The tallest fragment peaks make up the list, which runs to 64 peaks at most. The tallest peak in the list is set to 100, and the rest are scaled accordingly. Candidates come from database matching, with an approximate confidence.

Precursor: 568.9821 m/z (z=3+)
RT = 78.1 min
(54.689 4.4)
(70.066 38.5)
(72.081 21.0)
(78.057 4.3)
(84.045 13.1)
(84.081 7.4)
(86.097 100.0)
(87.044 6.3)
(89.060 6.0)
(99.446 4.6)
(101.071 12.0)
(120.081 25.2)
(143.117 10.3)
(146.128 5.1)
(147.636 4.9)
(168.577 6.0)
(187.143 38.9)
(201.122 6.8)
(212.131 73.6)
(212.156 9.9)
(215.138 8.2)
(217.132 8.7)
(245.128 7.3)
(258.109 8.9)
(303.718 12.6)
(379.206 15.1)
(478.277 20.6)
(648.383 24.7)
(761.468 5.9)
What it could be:
- TIDIQEPFLGIVFGR | 90%
Chemical formula: C80H125N19O22 | Precursor mass error: -0.1 ppm | Order not fixed by the main ion series: T1-I2, D3-F8, G10-I11, F13-R15
What each peak is: Imm-L/I at 86.097, a(2)+ at 187.143, Imm-P at 70.066, Imm-F at 120.081, y(6)+ at 648.383, Imm-V at 72.081, y(4)+ at 478.277, y(3)+ at 379.206, Imm-E-H2O at 84.045, Imm-Q at 101.071, int. QE at 258.109, int. PF-CO at 217.132, b(2)+ at 215.138, int. PF at 245.128, y(7)+ at 761.468

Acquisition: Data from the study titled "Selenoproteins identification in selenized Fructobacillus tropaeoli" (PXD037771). Organism of origin: Fructobacillus tropaeoli. Recorded for this sample: strain: CRL 2034; material: cell-free extract; medium: MRSf; time: 24 h growth; extract: size-exclusion chromatography selenium peak fraction, trypsin digest. Digested with trypsin. Instrument used: Q Exactive HF. Fragmentation used: HCD.